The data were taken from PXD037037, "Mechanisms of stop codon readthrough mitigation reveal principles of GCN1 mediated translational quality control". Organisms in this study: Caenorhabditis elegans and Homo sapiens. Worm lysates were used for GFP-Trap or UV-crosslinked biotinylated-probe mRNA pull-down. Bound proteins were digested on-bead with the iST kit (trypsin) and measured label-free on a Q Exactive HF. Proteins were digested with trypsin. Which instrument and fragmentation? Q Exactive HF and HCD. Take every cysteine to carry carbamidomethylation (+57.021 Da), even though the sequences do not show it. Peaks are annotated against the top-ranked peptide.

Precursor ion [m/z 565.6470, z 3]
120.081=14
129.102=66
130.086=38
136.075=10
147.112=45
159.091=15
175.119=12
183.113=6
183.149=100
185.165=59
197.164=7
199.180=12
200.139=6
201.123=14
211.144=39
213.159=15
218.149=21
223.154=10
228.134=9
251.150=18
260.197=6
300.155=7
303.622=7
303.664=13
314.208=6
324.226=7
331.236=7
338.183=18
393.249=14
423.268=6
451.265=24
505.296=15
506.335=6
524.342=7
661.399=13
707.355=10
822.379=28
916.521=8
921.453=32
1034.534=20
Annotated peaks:
  147.11 y1 +K
  218.15 y2 +A
  331.24 y3 +L
  505.30 y5 +SS
  707.36 y7 +SD
  822.38 y8 +D
  921.45 y9 +V
  1034.53 y10 +L
  211.14 b2 +PL
  324.23 b3 +I
  524.34 b5 +SL
  661.40 b6 +H
  129.10 y1-H2O
  130.09 y1-NH3
  200.14 y2-H2O
  201.12 y2-NH3
  314.21 y3-NH3
  393.25 b4-H2O
  506.34 b5-H2O
  183.15 a2
  185.17 internal LV-CO
  213.16 internal LV
  223.15 internal LH-CO
  251.15 internal LH
  338.18 internal SLH
  451.27 internal ISLH
Top candidate: PLISLHLVDSDSSLAK (confidence 99%)
Calculated monoisotopic mass: 1693.9251 Da
Matched intensity: 83%
Observed mass: 1693.919 Da